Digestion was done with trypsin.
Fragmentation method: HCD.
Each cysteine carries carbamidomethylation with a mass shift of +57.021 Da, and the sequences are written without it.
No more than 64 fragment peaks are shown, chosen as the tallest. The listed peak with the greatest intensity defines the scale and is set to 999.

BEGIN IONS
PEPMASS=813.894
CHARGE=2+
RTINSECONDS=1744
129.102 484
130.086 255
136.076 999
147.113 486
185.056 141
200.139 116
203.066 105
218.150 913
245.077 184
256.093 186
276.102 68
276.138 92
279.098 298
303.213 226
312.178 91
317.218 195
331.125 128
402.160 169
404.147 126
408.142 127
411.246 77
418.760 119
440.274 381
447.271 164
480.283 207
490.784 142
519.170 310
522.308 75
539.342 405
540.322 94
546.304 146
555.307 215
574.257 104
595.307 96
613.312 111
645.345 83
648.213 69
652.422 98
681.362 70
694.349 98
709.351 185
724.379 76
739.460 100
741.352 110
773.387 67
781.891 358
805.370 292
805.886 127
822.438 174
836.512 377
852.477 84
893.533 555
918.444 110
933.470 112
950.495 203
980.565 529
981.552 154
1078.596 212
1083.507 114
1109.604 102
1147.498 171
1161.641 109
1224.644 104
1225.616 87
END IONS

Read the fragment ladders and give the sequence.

Precursor neutral mass is 1625.773 Da (m/z 813.894, charge state 2+).

We read the y series from the C-terminus, starting from water plus a proton (19.018):
y1 147.113: +128.095 = K
y2 218.150: +71.037 = A
y3 317.218: +99.068 = V
y4 480.283: +163.065 = Y
y5 595.307: +115.024 = D
y6 709.351: +114.044 = N
y7 822.438: +113.087 = L/I
y8 950.495: +128.057 = Q
y9 1078.596: +128.101 = K
y10 1225.616: +147.020 = M(+15.99)
Last y -> MH+ (whole peptide): 401.16 = an unassigned stretch

b series (read from the N-terminus; start 1.007, a proton):
b2 203.066: +202.059 = maybe A + M, or D + S; order not shown
b 331.125: +128.059 = maybe Q, or A + G; order not shown
b 402.160: +71.035 = A
b 918.444: +516.284 = an unassigned stretch
b 1147.498: +229.054 = maybe D + N; order not shown

These steps get as far as <202.059><128.059>AM(+15.99)KQLNDYVAK, leaving the gaps open. L is written for L/I.

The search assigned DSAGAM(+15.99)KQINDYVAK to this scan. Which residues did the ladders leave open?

- DS: calculated 202.059, observed 202.059
- AG: calculated 128.059, observed 128.059
Its calculated mass is 1625.772 Da, and the precursor gives 1625.773.

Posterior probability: 0.99
Explained peaks: 129.102: y1-18; 130.086: y1-17; 136.076: Y immonium; 147.113: y1; 185.056: b2-18; 200.139: y2-18; 203.066: b2; 218.150: y2; 256.093: b3-18; 276.102: GAM(+15.99) internal; 276.138: M(+15.99)K internal; 279.098: DY internal; 317.218: y3; 331.125: b4; 402.160: b5; 480.283: y4; 574.257: b11^2+; 595.307: y5; 613.312: y10^2+; 709.351: y6; 741.352: b8-64; 781.891: p-64^2+; 805.370: p-17^2+; 822.438: y7; 918.444: b9; 933.470: y8-17; 950.495: y8; 1078.596: y9; 1083.507: b11-64; 1147.498: b11; 1225.616: y10